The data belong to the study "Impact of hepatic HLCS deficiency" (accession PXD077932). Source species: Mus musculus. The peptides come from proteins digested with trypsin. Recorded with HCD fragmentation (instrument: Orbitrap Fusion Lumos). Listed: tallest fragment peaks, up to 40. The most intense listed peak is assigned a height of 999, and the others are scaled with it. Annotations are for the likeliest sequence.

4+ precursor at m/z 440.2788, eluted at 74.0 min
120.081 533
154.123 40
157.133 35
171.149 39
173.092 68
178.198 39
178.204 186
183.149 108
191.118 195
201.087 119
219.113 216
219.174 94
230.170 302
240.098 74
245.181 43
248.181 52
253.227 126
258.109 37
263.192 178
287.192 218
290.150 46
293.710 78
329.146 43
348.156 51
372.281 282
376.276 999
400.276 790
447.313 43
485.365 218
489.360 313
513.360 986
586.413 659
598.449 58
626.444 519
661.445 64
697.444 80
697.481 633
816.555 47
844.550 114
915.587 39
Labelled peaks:
  376.276 y1 +K(tmt)
  489.360 y2 +I
  245.181 y2(2+)
  586.413 y3 +P
  293.710 y3(2+)
  287.192 b1 +(tmt)-G
  400.276 b2 +L
  513.360 b3 +L
  626.444 b4 +L
  697.481 b5 +A
  844.550 b6 +F
  915.587 b7 +A
  697.444 y4-NH3
  372.281 a2
  485.365 a3
  598.449 a4
  816.555 a6
  173.092 internal-AE-CO
  191.118 internal-AF-CO
  201.087 internal-AE
  219.113 internal-AF
  240.098 internal-EQ-H2O
  258.109 internal-EQ
  290.150 internal-AFA
  329.146 internal-AEQ
  348.156 internal-FAE
  120.081 F immonium
  230.170 cleaved tag
Leading candidate: (tmt)-GLLLAFAEQPIK(tmt), probability 99%
Calculated monoisotopic mass: 1757.0857 Da; Explained intensity: 89%; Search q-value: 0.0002; Species: Mus musculus; Residues the ladder does not order: E8-Q9